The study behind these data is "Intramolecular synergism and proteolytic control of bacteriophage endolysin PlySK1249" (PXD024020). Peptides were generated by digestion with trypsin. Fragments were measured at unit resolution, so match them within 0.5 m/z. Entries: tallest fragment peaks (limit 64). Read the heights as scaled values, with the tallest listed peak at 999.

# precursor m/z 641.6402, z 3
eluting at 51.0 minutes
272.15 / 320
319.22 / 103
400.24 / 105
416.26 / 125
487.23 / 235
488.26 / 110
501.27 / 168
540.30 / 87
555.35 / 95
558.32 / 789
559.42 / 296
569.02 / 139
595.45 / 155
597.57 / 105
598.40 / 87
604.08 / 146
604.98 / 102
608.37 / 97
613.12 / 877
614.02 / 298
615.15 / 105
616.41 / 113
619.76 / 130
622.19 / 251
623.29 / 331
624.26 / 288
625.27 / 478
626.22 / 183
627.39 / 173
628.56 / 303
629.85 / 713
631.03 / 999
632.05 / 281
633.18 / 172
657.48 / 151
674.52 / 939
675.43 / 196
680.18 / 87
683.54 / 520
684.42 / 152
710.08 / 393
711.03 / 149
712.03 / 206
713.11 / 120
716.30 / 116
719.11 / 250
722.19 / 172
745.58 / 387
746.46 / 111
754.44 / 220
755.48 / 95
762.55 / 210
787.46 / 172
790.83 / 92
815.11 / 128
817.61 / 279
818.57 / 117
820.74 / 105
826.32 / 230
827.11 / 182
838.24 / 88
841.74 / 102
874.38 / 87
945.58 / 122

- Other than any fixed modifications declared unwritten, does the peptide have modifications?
  No modifications to list.

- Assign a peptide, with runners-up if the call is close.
  GGDWAASAASAGYTVGTQPR 0.99

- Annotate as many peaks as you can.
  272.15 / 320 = y2
319.22 / 103 = n/a
400.24 / 105 = y3
416.26 / 125 = b4
487.23 / 235 = b5
488.26 / 110 = n/a
501.27 / 168 = y4
540.30 / 87 = y5-H2O or b6-H2O
555.35 / 95 = n/a
558.32 / 789 = y5 or b6
559.42 / 296 = n/a
569.02 / 139 = y11^2
595.45 / 155 = n/a
597.57 / 105 = n/a
598.40 / 87 = n/a
604.08 / 146 = n/a
604.98 / 102 = n/a
608.37 / 97 = n/a
613.12 / 877 = n/a
614.02 / 298 = n/a
615.15 / 105 = n/a
616.41 / 113 = n/a
619.76 / 130 = n/a
622.19 / 251 = n/a
623.29 / 331 = n/a
624.26 / 288 = n/a
625.27 / 478 = n/a
626.22 / 183 = n/a
627.39 / 173 = n/a
628.56 / 303 = n/a
629.85 / 713 = n/a
631.03 / 999 = n/a
632.05 / 281 = n/a
633.18 / 172 = n/a
657.48 / 151 = y6
674.52 / 939 = b15-H2O^2 or y14-H2O^2
675.43 / 196 = n/a
680.18 / 87 = n/a
683.54 / 520 = y14^2 or b15^2
684.42 / 152 = n/a
710.08 / 393 = n/a
711.03 / 149 = n/a
712.03 / 206 = b16^2
713.11 / 120 = n/a
716.30 / 116 = b8
719.11 / 250 = y15^2
722.19 / 172 = n/a
745.58 / 387 = n/a
746.46 / 111 = n/a
754.44 / 220 = y16^2
755.48 / 95 = n/a
762.55 / 210 = b17^2
787.46 / 172 = b9
790.83 / 92 = n/a
815.11 / 128 = n/a
817.61 / 279 = n/a
818.57 / 117 = n/a
820.74 / 105 = n/a
826.32 / 230 = b18^2
827.11 / 182 = n/a
838.24 / 88 = n/a
841.74 / 102 = n/a
874.38 / 87 = b10
945.58 / 122 = b11